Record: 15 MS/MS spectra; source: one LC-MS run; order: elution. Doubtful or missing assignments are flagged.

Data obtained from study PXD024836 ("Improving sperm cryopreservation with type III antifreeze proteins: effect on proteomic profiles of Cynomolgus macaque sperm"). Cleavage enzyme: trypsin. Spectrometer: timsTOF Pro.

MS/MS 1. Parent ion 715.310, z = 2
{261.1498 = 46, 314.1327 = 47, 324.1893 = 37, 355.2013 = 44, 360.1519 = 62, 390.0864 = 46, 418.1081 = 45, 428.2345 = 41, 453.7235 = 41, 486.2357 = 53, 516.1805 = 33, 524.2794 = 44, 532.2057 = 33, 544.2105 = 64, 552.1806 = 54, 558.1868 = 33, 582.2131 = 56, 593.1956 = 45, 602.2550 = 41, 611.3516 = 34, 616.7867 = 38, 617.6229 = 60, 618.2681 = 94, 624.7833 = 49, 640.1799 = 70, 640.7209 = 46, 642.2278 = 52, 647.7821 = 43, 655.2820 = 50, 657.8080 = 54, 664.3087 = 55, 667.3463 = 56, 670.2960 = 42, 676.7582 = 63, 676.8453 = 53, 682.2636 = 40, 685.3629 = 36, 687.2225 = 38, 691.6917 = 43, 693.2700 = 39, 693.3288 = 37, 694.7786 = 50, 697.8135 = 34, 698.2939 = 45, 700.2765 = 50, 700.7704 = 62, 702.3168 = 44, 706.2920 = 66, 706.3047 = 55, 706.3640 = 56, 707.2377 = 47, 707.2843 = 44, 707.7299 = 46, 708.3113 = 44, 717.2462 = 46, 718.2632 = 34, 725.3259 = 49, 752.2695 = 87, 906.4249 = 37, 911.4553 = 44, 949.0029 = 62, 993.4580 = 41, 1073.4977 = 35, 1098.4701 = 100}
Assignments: 524.2794 (y(4)), 1098.4701 (y(10)), 618.2681 (y(11)^2 +H), 752.2695 (b(7)), 993.4580 (y(9)-18), 314.1327 (b(3)-18), 532.2057 (b(5)-18), 706.3047 (parent-18^2)
Possible peptides: {"HGHSMSDPGVSYR": 0.55, "something else": 0.45}
Neutral mass: 1428.605 Da

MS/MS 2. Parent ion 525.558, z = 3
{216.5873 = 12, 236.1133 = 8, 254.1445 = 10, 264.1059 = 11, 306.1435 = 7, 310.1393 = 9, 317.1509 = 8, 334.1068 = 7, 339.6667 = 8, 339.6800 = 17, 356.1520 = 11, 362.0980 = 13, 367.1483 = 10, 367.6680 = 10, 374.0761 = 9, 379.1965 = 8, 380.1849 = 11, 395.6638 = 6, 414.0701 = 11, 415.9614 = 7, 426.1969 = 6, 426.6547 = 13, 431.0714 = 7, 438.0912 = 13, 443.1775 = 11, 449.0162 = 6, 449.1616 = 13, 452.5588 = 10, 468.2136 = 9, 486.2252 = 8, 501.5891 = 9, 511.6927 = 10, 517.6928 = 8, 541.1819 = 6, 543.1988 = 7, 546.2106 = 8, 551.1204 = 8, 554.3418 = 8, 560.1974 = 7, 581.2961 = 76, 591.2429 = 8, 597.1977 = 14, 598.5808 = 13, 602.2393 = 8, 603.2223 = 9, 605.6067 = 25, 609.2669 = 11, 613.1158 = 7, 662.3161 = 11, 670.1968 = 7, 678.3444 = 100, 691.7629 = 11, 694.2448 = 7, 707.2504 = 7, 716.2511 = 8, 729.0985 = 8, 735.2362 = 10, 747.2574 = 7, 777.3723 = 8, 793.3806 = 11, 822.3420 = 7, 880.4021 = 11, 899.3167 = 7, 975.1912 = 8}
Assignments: 581.2961 (y(5)), 678.3444 (y(6) +P), 339.6800 (y(6)^2), 793.3806 (y(7) +D), 880.4021 (y(8) +S), 609.2669 (y(11)^2 +HS[-18.0106]M), 449.1616 (b(8)^2), 546.2106 (b(5)-18), 691.7629 (b(13)-18^2), 254.1445 (PGV internal), 264.1059 (GHS[-18.0106] internal)
Possible peptides: {"YHGHS[-18.0106]MSDPGVSYR": 0.35, "something else": 0.65}
Neutral mass: 1573.652 Da

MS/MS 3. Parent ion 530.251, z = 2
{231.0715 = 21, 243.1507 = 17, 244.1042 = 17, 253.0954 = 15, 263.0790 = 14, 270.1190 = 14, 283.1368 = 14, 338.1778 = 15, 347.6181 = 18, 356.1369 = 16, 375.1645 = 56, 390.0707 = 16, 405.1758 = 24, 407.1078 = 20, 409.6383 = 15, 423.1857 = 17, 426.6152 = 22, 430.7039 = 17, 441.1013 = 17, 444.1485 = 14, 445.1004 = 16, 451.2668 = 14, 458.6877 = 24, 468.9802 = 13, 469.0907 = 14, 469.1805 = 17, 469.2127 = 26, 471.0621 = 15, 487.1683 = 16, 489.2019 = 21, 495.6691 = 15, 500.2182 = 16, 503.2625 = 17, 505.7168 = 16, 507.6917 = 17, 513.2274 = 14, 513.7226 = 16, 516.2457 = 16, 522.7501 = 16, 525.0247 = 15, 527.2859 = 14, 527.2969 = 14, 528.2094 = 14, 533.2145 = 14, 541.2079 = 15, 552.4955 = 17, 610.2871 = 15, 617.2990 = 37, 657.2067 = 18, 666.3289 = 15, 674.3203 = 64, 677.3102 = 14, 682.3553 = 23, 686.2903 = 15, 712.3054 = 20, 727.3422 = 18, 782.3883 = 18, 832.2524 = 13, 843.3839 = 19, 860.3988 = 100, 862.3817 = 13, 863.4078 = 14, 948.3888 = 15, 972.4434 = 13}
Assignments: 375.1645 (y(3) +PVC[+57.0215]), 503.2625 (y(4) +K), 617.2990 (y(5) +N), 674.3203 (y(6) +G), 860.3988 (y(7) +W), 430.7039 (y(7)^2), 782.3883 (b(7)), 843.3839 (y(7)-17)
Possible peptides: {"AQWGNKPVC[+57.0215]": 0.99}
Modifications: carbamidomethylation on C9; Intensity explained: 26%; Neutral mass: 1058.487 Da; Cleavage: one end was not made by the enzyme

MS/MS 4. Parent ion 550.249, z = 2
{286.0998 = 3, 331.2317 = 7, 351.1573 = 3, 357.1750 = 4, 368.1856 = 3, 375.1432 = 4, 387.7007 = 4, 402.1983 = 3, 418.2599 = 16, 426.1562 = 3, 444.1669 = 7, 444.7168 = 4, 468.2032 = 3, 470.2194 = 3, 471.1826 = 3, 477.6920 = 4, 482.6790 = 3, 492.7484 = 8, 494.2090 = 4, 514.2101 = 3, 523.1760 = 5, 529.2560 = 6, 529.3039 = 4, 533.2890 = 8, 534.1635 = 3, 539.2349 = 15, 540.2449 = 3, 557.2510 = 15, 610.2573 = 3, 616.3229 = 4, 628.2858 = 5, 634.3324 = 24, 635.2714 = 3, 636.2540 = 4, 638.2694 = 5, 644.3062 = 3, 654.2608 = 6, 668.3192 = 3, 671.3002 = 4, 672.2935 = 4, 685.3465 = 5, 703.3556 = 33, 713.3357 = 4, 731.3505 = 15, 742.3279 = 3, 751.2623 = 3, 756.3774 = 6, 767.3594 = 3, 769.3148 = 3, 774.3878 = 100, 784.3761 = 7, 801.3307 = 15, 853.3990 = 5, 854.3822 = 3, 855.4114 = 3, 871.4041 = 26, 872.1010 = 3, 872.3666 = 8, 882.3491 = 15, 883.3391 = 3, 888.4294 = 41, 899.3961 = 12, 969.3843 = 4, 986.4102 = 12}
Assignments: 331.2317 (y(3) +LAK), 418.2599 (y(4) +S), 533.2890 (y(5) +D), 634.3324 (y(6) +T), 801.3307 (y(7) +S[+79.9663]), 872.3666 (y(8) +A), 986.4102 (y(9) +N), 882.3491 (b(8)), 616.3229 (y(6)-18), 703.3556 (y(7)-98), 774.3878 (y(8)-98), 387.7007 (y(8)-98^2), 888.4294 (y(9)-98), 969.3843 (y(9)-17), 444.7168 (y(9)-98^2), 368.1856 (b(4)-98), 671.3002 (b(7)-98), 751.2623 (b(7)-18), 784.3761 (b(8)-98), 855.4114 (b(9)-98)
Possible peptides: {"INAS[+79.9663]TDSLAK": 0.98}
Modifications: phosphorylation on S4; Intensity explained: 57%; Neutral mass: 1098.483 Da

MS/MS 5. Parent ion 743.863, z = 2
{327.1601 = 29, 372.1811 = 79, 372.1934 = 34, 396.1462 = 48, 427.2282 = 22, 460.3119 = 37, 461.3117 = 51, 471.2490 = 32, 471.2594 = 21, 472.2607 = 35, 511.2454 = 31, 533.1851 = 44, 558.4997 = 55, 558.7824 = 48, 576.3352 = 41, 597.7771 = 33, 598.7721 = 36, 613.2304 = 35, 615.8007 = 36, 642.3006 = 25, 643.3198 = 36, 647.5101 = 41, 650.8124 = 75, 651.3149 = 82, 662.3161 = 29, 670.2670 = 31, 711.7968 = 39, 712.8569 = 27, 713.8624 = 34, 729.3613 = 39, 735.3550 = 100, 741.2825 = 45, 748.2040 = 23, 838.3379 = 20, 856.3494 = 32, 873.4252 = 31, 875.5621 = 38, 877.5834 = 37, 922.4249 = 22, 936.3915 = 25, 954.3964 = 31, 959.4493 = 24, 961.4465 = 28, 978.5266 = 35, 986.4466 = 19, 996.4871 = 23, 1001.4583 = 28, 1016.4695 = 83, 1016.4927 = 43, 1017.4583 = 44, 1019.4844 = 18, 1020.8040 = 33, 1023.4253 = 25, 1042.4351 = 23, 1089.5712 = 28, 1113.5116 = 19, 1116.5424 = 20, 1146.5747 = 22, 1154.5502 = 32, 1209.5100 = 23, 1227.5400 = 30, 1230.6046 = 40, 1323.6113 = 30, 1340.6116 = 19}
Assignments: 460.3119 (y(4)), 959.4493 (y(8)), 1016.4927 (y(9) +G), 650.8124 (y(12)^2 +ANV), 372.1934 (b(4)), 471.2594 (b(5) +V), 1227.5400 (b(12)), 1340.6116 (b(13) +L), 642.3006 (y(12)-17^2), 511.2454 (b(6)-17), 1209.5100 (b(12)-18), 1323.6113 (b(13)-17), 662.3161 (b(13)-17^2), 735.3550 (parent-17^2), 651.3149 (y(12)^2 13C)
Possible peptides: {"SVANVGSHC[+57.0215]DLSLK": 0.99}
Modifications: carbamidomethylation on C9; Intensity explained: 26%; Neutral mass: 1485.711 Da; Cleavage: one end was not made by the enzyme

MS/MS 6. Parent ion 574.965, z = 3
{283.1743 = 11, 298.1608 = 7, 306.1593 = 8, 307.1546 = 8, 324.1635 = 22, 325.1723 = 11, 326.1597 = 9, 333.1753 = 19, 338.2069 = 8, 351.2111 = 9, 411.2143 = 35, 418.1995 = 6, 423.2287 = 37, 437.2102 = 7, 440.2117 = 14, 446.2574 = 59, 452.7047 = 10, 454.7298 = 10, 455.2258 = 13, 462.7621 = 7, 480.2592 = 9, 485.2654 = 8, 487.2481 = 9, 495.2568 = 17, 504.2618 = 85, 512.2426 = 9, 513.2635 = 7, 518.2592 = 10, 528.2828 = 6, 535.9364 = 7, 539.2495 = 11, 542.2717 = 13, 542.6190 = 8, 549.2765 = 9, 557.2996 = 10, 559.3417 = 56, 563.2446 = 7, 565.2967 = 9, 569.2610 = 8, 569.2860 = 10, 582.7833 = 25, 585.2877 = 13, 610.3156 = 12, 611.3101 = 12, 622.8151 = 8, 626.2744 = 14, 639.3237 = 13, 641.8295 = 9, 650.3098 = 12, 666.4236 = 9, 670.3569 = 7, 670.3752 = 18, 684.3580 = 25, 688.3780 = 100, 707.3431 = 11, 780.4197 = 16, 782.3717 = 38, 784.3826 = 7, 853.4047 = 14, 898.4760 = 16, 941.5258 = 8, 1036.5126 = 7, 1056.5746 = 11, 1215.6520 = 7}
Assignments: 333.1753 (y(3) +EGK), 446.2574 (y(4) +L), 559.3417 (y(5) +L), 688.3780 (y(6) +E), 941.5258 (y(9) +AS[-18.0106]L), 528.2828 (y(11)^2 +GG), 324.1635 (b(3) +VSH), 423.2287 (b(4) +V), 611.3101 (b(6) +ST), 306.1593 (b(6)^2), 782.3717 (b(9) +GGG), 853.4047 (b(10) +A), 518.2592 (b(12)^2 +S[-18.0106]L), 582.7833 (b(13)^2 +E), 639.3237 (b(14)^2 +L), 670.3752 (y(6)-18), 641.8295 (y(14)-18^2), 650.3098 (b(7)-18), 707.3431 (b(8)-18), 418.1995 (b(10)-18^2), 569.2860 (parent-17^3)
Possible peptides: {"VSHVSTGGGAS[-18.0106]LELLEGK": 0.85, "something else": 0.15}
Modifications: dehydration on S11; Intensity explained: 48%; Neutral mass: 1721.873 Da

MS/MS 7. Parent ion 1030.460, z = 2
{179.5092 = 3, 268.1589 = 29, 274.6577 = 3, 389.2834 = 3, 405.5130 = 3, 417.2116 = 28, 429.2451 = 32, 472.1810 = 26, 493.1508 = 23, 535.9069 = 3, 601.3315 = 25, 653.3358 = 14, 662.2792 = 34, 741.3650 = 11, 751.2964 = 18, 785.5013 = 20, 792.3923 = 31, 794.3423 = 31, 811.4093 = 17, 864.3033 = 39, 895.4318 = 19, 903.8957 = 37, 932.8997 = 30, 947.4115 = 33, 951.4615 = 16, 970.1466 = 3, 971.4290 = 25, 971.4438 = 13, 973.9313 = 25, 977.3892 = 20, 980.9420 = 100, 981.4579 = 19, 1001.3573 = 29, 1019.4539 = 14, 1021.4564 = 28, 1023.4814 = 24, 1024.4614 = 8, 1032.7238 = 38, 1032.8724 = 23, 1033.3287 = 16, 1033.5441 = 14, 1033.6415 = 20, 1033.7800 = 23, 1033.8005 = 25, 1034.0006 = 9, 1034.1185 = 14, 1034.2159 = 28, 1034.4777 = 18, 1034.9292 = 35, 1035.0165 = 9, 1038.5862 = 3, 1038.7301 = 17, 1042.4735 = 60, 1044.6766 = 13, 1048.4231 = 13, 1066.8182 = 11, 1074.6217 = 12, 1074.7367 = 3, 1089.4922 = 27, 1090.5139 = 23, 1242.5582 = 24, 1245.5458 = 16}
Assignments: 417.2116 (y(4)), 653.3358 (y(6) +VH), 811.4093 (y(8) +AS), 971.4438 (y(9) +C[+57.0215]), 1042.4735 (y(10) +A), 1242.5582 (y(12) +EA), 903.8957 (y(17)^2), 980.9420 (y(19)^2 +PG), 601.3315 (b(6)), 947.4115 (b(9) +C[+57.0215]GE), 1089.4922 (b(11) +AA), 1024.4614 (y(10)-18), 1021.4564 (parent-18^2)
Possible peptides: {"VPGLYAC[+57.0215]GEAAC[+57.0215]ASVHGANR": 0.75, "something else": 0.25}
Neutral mass: 2058.905 Da

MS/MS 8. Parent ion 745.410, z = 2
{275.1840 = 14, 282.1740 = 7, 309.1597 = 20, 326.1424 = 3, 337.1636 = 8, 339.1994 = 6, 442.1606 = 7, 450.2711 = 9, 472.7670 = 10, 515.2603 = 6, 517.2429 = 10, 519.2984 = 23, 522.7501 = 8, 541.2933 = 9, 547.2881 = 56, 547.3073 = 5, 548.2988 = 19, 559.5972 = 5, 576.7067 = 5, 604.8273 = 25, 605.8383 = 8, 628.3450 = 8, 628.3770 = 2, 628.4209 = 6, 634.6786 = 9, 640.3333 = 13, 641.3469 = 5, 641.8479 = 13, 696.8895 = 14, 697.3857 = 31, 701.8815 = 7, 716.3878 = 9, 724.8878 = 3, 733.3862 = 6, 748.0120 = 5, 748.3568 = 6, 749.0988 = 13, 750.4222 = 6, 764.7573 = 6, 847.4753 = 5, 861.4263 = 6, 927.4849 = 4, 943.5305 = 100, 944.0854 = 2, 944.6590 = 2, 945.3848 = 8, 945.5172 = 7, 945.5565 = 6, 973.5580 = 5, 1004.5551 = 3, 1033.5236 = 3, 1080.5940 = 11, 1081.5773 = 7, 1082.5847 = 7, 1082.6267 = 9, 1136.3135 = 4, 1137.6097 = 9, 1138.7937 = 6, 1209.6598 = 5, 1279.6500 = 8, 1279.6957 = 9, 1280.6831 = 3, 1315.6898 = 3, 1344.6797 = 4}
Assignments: 628.4209 (y(5)), 943.5305 (y(8) +PSM), 1080.5940 (y(9) +H), 1137.6097 (y(10) +G), 604.8273 (y(11)^2 +A), 1279.6957 (y(12) +A), 696.8895 (y(13)^2 +I), 547.3073 (b(6)), 519.2984 (a(6))
Possible peptides: {"PIAAGHPSMNLLLR": 0.99}
Modifications: none; Intensity explained: 31%; Neutral mass: 1488.805 Da; Cleavage: one end was not made by the enzyme

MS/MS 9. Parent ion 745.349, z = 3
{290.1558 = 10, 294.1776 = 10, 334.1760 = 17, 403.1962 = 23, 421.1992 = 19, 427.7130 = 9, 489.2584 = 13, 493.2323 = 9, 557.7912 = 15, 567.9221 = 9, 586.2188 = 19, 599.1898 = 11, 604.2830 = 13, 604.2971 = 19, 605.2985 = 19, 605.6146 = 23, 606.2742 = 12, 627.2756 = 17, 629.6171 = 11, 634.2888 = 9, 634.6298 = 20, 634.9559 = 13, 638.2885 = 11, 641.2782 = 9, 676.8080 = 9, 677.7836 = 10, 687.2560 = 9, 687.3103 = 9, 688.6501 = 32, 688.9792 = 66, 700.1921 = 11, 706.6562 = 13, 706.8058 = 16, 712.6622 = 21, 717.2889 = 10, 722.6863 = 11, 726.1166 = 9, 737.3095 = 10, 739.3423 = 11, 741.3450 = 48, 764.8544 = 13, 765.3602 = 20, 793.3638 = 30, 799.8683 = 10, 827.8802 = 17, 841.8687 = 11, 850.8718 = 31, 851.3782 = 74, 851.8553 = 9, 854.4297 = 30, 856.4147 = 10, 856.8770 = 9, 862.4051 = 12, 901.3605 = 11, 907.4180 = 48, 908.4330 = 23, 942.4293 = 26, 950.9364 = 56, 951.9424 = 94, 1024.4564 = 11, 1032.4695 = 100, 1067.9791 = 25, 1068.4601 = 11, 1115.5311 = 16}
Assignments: 489.2584 (y(4)), 604.2971 (y(5) +D), 741.3450 (y(6) +H), 854.4297 (y(7) +I), 427.7130 (y(7)^2), 1115.5311 (y(9) +NF), 764.8544 (y(12)^2 +HEF), 793.3638 (y(13)^2 +G), 850.8718 (y(14)^2 +N[+0.9840]), 907.4180 (y(15)^2 +L), 950.9364 (y(16)^2 +S), 634.2888 (y(16)^3), 1032.4695 (y(17)^2 +Y), 688.6501 (y(17)^3), 1067.9791 (y(18)^2 +A), 334.1760 (b(3) +VAY), 421.1992 (b(4) +S), 687.3103 (y(11)-18^2), 841.8687 (y(14)-18^2), 942.4293 (y(16)-17^2), 403.1962 (b(4)-18), 739.3423 (parent-18^3), 688.9792 (y(17)^3 13C), 765.3602 (y(12)^2 13C)
Possible peptides: {"VAYSLN[+0.9840]GHEFNFIHDVNEK": 0.99}
Modifications: deamidation on N6; Intensity explained: 51%; Neutral mass: 2233.025 Da

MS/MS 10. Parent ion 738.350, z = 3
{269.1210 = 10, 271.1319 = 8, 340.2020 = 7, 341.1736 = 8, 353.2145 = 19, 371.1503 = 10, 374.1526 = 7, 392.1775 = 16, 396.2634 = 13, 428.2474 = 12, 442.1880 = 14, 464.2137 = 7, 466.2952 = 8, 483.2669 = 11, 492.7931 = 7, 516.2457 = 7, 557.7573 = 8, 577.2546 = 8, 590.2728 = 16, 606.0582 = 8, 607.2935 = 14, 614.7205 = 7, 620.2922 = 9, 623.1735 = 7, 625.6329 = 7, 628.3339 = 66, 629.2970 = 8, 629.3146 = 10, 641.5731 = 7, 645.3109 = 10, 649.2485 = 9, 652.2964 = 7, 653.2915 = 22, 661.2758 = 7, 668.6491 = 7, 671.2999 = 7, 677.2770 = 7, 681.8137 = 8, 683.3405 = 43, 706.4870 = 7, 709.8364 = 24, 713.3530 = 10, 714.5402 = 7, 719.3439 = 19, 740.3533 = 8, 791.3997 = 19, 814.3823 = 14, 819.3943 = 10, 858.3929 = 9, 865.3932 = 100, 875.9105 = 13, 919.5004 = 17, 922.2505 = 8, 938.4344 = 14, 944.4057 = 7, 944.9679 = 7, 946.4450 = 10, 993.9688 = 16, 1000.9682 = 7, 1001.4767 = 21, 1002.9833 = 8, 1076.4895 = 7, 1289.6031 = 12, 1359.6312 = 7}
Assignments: 628.3339 (y(6)), 791.3997 (y(7) +Y), 938.4344 (y(8) +M[+15.9949]), 590.2728 (y(11)^2 +GTT[-18.0106]), 875.9105 (y(17)^2), 392.1775 (b(3) +DLY), 577.2546 (b(5) +AN), 653.2915 (y(13)-18^2), 709.8364 (y(14)-18^2), 661.2758 (b(6)-17), 428.2474 (NTVL internal)
Possible peptides: {"DLYANTVLSGGTT[-18.0106]M[+15.9949]YPGIADR": 0.10, "DLYANTVLSGGTT[-18.0106]M[+15.9949]YPGLADR": 0.10, "DLYANTVLSGGT[-18.0106]TM[+15.9949]YPGIADR": 0.10, "something else": 0.70}
Neutral mass: 2212.028 Da

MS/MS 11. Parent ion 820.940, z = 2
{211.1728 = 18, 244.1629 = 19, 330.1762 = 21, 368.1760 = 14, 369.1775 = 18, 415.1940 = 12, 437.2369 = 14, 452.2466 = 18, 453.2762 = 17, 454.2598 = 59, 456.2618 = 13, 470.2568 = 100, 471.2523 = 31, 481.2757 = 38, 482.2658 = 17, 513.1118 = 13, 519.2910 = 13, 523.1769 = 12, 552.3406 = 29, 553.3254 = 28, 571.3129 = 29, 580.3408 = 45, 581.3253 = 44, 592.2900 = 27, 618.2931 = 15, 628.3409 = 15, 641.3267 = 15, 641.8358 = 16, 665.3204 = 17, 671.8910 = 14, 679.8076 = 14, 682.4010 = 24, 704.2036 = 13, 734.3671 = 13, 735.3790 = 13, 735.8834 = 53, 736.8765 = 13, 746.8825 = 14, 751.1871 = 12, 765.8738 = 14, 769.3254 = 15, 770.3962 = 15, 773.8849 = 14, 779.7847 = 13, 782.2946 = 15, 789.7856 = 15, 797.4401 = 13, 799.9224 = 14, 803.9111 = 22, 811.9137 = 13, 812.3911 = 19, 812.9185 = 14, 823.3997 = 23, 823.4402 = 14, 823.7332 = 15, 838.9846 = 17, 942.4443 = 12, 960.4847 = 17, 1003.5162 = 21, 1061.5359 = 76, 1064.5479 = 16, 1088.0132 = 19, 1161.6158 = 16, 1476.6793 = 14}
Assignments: 244.1629 (y(2) +PK), 470.2568 (y(4) +PE), 682.4010 (y(6) +LV), 797.4401 (y(7) +D), 960.4847 (y(8) +Y), 1061.5359 (y(9) +T), 735.8834 (y(13)^2), 481.2757 (b(5)), 580.3408 (b(6) +V), 452.2466 (y(4)-18), 628.3409 (y(11)-18^2), 942.4443 (b(9)-17), 453.2762 (a(5)), 552.3406 (a(6))
Possible peptides: {"GINT[-18.0106]LVTYDLVPEPK": 0.70, "something else": 0.30}
Neutral mass: 1639.865 Da

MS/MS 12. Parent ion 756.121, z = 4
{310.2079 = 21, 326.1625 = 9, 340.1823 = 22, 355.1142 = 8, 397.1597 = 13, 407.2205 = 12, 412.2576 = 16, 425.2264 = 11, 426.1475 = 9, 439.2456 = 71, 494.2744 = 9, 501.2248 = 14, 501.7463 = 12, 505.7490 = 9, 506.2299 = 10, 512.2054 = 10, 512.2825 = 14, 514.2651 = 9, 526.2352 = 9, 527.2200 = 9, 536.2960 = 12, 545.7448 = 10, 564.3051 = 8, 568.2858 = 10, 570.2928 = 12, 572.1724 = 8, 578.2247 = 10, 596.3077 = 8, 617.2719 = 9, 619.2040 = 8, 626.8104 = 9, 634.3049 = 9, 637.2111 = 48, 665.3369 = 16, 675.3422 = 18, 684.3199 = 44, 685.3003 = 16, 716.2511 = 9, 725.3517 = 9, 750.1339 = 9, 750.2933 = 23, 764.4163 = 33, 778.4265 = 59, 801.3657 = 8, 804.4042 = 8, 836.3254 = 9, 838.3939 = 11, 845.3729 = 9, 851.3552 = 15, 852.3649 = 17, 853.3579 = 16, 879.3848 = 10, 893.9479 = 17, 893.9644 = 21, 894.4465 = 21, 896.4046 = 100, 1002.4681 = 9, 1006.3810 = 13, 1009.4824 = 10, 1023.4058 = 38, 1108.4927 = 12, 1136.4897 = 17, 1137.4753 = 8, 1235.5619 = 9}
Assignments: 512.2825 (y(4)), 684.3199 (y(6) +GD), 896.4046 (y(8) +PD), 1009.4824 (y(9) +L), 893.9644 (y(16)^2), 596.3077 (y(16)^3), 851.3552 (b(7)), 1023.4058 (b(9) +N[+0.9840]G), 1136.4897 (b(10) +I), 1235.5619 (b(11) +V), 494.2744 (y(4)-18), 879.3848 (y(8)-17), 1006.3810 (b(9)-17), 1108.4927 (a(10)), 310.2079 (IVP internal), 340.1823 (PEI internal), 637.2111 (PDGDHD internal)
Possible peptides: {"YASIC[+57.0215]QQN[+0.9840]GIVPIVEPEILPDGDHDLK": 0.75, "YASIC[+57.0215]QQ[+0.9840]NGIVPIVEPEILPDGDHDLK": 0.05, "YASIC[+57.0215]Q[+0.9840]QNGIVPIVEPEILPDGDHDLK": 0.05}
Neutral mass: 3020.455 Da

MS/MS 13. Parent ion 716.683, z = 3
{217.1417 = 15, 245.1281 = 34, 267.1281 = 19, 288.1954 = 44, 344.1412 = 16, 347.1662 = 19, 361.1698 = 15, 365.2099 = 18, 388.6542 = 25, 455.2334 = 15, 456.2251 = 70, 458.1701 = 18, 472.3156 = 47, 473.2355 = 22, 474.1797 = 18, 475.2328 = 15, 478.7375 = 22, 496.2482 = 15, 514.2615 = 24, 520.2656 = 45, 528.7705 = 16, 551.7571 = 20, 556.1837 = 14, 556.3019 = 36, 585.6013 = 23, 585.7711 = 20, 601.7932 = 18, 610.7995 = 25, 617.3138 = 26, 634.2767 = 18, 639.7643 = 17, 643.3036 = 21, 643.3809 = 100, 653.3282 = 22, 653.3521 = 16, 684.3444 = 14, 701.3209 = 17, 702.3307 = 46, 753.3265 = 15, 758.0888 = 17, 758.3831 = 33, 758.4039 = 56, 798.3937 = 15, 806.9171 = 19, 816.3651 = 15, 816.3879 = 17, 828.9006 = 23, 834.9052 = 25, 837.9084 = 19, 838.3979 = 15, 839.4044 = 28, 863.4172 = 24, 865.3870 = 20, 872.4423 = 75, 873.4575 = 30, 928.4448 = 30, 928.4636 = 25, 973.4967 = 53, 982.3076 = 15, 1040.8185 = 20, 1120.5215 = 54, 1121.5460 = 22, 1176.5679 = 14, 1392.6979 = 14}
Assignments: 288.1954 (y(2) +LR), 472.3156 (y(4) +AI), 643.3809 (y(6) +GN), 758.4039 (y(7) +D), 872.4423 (y(8) +N), 973.4967 (y(9) +T), 1120.5215 (y(10) +M[+15.9949]), 837.9084 (y(16)^2), 245.1281 (b(2) +ML), 473.2355 (b(4) +LD), 701.3209 (b(6) +PM), 928.4636 (b(9) +GGI), 478.7375 (y(9)-17^2), 551.7571 (y(10)-18^2), 601.7932 (y(11)-17^2), 828.9006 (y(16)-18^2), 455.2334 (b(4)-18), 702.3307 (b(6) 13C)
Possible peptides: {"MLLDPMGGIVM[+15.9949]TNDGNAILR at M+1": 0.85, "something else": 0.15}
Modifications: oxidation on M11; Intensity explained: 41%; Neutral mass: 2147.027 Da (M+1 peak)

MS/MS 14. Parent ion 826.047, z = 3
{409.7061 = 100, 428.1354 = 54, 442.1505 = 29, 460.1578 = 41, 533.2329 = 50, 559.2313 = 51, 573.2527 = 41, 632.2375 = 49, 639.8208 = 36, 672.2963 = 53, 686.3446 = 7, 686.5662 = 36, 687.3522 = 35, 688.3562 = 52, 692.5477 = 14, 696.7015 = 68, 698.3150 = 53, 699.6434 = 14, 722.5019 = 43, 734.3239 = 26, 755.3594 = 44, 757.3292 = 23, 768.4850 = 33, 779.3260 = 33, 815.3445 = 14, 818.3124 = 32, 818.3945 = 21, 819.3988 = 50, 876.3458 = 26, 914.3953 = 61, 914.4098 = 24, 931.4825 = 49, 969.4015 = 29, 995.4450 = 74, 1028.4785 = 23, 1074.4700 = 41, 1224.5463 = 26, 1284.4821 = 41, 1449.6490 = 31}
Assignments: no ion series assigned
Possible peptides: not identified
Neutral mass: 2475.119 Da

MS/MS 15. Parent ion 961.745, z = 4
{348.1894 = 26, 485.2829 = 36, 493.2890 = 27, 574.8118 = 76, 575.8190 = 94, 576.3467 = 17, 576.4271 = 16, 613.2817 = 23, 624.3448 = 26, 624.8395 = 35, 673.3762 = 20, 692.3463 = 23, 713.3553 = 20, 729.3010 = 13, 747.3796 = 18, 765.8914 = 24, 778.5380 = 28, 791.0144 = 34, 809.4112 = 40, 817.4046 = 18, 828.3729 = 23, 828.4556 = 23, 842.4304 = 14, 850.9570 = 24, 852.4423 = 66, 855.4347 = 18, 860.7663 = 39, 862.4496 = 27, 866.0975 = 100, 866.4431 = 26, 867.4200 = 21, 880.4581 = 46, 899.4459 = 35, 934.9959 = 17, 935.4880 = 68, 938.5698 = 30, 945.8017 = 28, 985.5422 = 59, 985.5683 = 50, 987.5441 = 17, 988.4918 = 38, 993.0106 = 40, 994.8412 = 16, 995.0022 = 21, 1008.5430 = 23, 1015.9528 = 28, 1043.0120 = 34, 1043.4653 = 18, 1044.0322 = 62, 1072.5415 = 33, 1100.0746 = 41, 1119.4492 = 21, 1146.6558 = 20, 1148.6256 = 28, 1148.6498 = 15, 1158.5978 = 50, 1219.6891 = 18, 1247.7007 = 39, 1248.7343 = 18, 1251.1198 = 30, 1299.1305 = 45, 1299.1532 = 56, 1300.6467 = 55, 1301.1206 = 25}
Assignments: 935.4880 (y(18)^2), 993.0106 (y(19)^2 +D), 1100.0746 (y(21)^2 +LT), 1299.1305 (y(25)^2), 866.4431 (y(25)^3), 899.4459 (y(26)^3 +V), 673.3762 (b(7)), 985.5683 (b(10) +QAI), 493.2890 (b(10)^2), 1148.6256 (b(11) +Y), 574.8118 (b(11)^2), 1247.7007 (b(12) +V), 624.3448 (b(12)^2), 842.4304 (y(16)-18^2), 348.1894 (AIY internal), 613.2817 (PADDLT internal)
Possible peptides: {"KGSITSVQAIYVPADDLTDPAPATTFAHLDATTVLSR[+0.9840]": 0.30, "KGSITSVQAIYVPADDLTDPAPATTFAHLDATTVLSR at M+1": 0.05, "something else": 0.65}
Neutral mass: 3842.951 Da